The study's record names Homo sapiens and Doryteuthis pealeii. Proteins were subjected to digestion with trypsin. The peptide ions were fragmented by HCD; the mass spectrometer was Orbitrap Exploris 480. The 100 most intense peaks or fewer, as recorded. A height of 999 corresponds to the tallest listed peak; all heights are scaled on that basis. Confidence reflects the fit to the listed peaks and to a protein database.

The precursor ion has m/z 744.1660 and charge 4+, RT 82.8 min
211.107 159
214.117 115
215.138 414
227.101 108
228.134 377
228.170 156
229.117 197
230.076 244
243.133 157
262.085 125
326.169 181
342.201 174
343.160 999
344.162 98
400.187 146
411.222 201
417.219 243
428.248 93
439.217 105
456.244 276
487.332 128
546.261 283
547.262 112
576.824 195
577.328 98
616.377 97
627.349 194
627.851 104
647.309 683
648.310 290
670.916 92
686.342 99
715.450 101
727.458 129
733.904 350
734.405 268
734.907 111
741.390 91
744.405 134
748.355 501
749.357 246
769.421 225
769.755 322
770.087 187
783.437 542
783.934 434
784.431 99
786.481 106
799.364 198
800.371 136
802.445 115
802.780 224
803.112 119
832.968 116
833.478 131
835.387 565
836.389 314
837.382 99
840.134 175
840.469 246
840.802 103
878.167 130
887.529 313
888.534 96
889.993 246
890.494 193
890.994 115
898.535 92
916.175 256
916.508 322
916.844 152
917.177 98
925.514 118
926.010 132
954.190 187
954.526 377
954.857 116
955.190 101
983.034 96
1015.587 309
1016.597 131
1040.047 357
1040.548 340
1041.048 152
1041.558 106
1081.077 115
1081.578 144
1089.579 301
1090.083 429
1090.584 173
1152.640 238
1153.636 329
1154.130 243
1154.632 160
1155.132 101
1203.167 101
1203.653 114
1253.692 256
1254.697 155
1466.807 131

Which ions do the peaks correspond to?
| m/z | ion |
|---|---|
| 211.107 | b2-NH3 |
| 214.117 | internal VN |
| 228.134 | b2 |
| 228.170 | internal VK |
| 229.117 | internal DI |
| 230.076 | internal ND |
| 342.201 | internal DII |
| 343.160 | b3 |
| 344.162 | b3 13C |
| 428.248 | a4 |
| 439.217 | b4-NH3 |
| 456.244 | b4 |
| 487.332 | y4 |
| 576.824 | y10^2 |
| 577.328 | y10^2 13C |
| 616.377 | y5 |
| 627.349 | y11^2 |
| 627.851 | y11^2 13C |
| 715.450 | y6 |
| 733.904 | y13^2 |
| 734.405 | y13^2 13C |
| 734.907 | y13^2 13C2 |
| 769.421 | y21^3 |
| 769.755 | y21^3 13C |
| 770.087 | y21^3 13C2 |
| 783.437 | y14^2 |
| 783.934 | y14^2 13C |
| 784.431 | y14^2 13C2 |
| 786.481 | y7 |
| 802.445 | y22^3 |
| 802.780 | y22^3 13C |
| 803.112 | y22^3 13C2 |
| 832.968 | y15^2 |
| 840.134 | y23^3 |
| 840.469 | y23^3 13C |
| 840.802 | y23^3 13C2 |
| 887.529 | y8 |
| 888.534 | y8 13C |
| 889.993 | y16^2 |
| 890.494 | y16^2 13C |
| 890.994 | y16^2 13C2 |
| 916.175 | y25^3 |
| 916.508 | y25^3 13C |
| 916.844 | y25^3 13C2 |
| 917.177 | y25^3 13C3 |
| 925.514 | y17^2 |
| 926.010 | y17^2 13C |
| 954.190 | y26^3 |
| 954.526 | y26^3 13C |
| 954.857 | y26^3 13C2 |
| 955.190 | y26^3 13C3 |
| 983.034 | y18^2 |
| 1015.587 | y9 |
| 1016.597 | y9 13C |
| 1040.047 | y19^2 |
| 1040.548 | y19^2 13C |
| 1041.048 | y19^2 13C2 |
| 1041.558 | y19^2 13C3 |
| 1081.077 | y20-NH3^2 |
| 1081.578 | y20-NH3^2 13C |
| 1089.579 | y20^2 |
| 1090.083 | y20^2 13C |
| 1090.584 | y20^2 13C2 |
| 1152.640 | y10 |
| 1153.636 | y21^2 |
| 1154.130 | y21^2 13C |
| 1154.632 | y21^2 13C2 |
| 1155.132 | y21^2 13C3 |
| 1203.167 | y22^2 |
| 1253.692 | y11 |
| 1254.697 | y11 13C |
| 1466.807 | y13 |

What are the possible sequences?
INDIIVKVNDANVVNVTHQTAVEALKR
Reliability: very strong

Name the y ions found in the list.
y4, y5, y6, y7, y8, y9, y10, y11, y13, y14, y15, y16, y17, y18, y19, y20, y21, y22, y23, y25 and y26.